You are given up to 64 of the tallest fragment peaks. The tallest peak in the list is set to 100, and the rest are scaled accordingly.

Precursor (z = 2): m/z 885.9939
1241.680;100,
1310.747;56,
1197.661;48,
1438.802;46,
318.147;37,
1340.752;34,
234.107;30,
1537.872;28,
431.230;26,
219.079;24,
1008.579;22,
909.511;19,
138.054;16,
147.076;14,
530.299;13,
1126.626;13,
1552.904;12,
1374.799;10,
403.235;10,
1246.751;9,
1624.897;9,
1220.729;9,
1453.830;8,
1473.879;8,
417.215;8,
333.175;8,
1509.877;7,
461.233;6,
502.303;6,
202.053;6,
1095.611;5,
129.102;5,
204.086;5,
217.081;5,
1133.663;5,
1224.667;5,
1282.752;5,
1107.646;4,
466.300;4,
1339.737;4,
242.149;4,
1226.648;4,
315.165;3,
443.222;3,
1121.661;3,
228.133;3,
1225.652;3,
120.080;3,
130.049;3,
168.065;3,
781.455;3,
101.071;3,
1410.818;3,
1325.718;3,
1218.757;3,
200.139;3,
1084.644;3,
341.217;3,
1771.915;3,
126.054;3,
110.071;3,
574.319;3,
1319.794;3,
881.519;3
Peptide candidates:
* AM[+15.9949]VIVPTRELALQVSQ	99%
Modified residues: oxidation on M2; Molecular formula: C77H135N21O24S; Calculated mass: 1769.9710 Da; Precursor error: +1.3 ppm; Intensity explained: 80%; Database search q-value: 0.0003; Precursor neutral mass: 1769.973 Da
Matched peaks: y11+ at 1241.680 | b12+ at 1310.747 | b11+ at 1197.661 | b13+ at 1438.802 | b3+ at 318.147 | y12+ at 1340.752 | y2+ at 234.107 | b14+ at 1537.872 | b4+ at 431.230 | b2+ at 219.079 | y1+ at 147.076 | b5+ at 530.299 | b10+ at 1126.626 | y14+ at 1552.904 | b13-CH4SO+ at 1374.799 | a4+ at 403.235 | b12-CH4SO+ at 1246.751 | b15+ at 1624.897 | y13+ at 1453.830 | b14-CH4SO+ at 1473.879 | y3+ at 333.175 | a14+ at 1509.877 | y4+ at 461.233 | a5+ at 502.303 | y2-NH3+ at 217.081 | b11-CH4SO+ at 1133.663 | a12+ at 1282.752 | b5-CH4SO+ at 466.300 | internal LQ at 242.149 | y3-H2O+ at 315.165 | y4-H2O+ at 443.222 | internal QV at 228.133 | y1-NH3+ at 130.049 | imm. Q at 101.071 | internal QV-CO at 200.139 | internal LQV at 341.217 | y5+ at 574.319

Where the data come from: The sample analysed here came from Bos taurus. Undigested sample; no protease applied.